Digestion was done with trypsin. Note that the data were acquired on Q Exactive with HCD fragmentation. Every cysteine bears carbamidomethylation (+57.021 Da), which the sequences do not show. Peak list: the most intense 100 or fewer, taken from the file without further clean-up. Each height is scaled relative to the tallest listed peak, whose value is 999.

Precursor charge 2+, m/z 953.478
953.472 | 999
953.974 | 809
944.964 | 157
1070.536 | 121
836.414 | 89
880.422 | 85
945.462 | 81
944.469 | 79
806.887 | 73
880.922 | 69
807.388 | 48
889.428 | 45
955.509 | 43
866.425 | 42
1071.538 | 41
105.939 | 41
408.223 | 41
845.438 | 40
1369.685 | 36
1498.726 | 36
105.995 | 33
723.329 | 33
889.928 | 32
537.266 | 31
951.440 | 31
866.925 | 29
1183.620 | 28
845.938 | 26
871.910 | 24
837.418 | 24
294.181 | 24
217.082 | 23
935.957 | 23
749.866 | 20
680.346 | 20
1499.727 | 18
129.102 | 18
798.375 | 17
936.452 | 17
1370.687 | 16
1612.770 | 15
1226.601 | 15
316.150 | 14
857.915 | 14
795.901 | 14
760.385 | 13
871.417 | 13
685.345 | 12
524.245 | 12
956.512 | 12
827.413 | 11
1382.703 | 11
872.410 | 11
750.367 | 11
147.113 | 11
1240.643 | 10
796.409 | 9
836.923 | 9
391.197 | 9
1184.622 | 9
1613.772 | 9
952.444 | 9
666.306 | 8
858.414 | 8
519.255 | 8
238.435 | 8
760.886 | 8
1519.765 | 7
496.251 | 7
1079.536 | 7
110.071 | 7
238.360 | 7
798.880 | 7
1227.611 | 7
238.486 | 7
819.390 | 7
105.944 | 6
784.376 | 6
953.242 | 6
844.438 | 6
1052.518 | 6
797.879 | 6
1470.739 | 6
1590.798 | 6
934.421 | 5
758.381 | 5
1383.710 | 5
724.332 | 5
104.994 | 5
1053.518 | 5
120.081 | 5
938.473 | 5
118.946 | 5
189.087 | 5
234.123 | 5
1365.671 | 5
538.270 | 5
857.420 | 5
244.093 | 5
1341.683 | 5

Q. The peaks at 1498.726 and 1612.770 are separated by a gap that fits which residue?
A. It works out to 114.044, which fits asparagine (N) (residue mass 114.043).

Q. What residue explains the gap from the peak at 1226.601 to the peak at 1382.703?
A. Subtraction gives 156.102, which matches the residue mass of arginine (R) (156.101).

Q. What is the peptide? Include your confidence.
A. SEVAHRFKDLGEENFK 99%

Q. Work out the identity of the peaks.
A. 147.113 y1, 294.181 y2, 408.223 y3, 537.266 y4, 666.306 y5, 723.329 y6, 836.414 y7, 951.440 y8, 1079.536 y9, 1226.601 y10, 1382.703 y11, 1519.765 y12, 760.385 y12(2+), 1590.798 y13, 795.901 y13(2+), 845.438 y14(2+), 217.082 b2, 316.150 b3, 524.245 b5, 680.346 b6, 827.413 b7, 955.509 b8, 1070.536 b9, 1183.620 b10, 1240.643 b11, 1369.685 b12, 685.345 b12(2+), 1498.726 b13, 749.866 b13(2+), 1612.770 b14, 806.887 b14(2+), 880.422 b15(2+), 129.102 y1-H2O, 391.197 y3-NH3, 519.255 y4-H2O, 819.390 y7-NH3, 934.421 y8-NH3, 1365.671 y11-NH3, 1052.518 b9-H2O, 797.879 b14-H2O(2+), 798.375 b14-NH3(2+), 871.417 b15-H2O(2+), 871.910 b15-NH3(2+), 189.087 a2, 496.251 a5, 1341.683 a12, 1470.739 a13, 944.469 prec-H2O(2+), 944.964 prec-NH3(2+), 953.472 prec(2+), 244.093 EN internal, 110.071 Imm-H, 120.081 Imm-F, 538.270 y4 iso1, 724.332 y6 iso1, 750.367 b13(2+) iso1, 760.886 y12(2+) iso1, 796.409 y13(2+) iso1, 798.880 b14-NH3(2+) iso1, 807.388 b14(2+) iso1, 837.418 y7 iso1, 845.938 y14(2+) iso1, 872.410 b15-NH3(2+) iso1, 880.922 b15(2+) iso1, 945.462 prec-NH3(2+) iso1, 952.444 y8 iso1, 953.974 prec(2+) iso1, 956.512 b8 iso1, 1053.518 b9-H2O iso1, 1071.538 b9 iso1, 1184.622 b10 iso1, 1227.611 y10 iso1, 1370.687 b12 iso1, 1383.710 y11 iso1, 1499.727 b13 iso1, 1613.772 b14 iso1

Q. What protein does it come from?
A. Albumin (ALB, P02768), residues 29 to 44.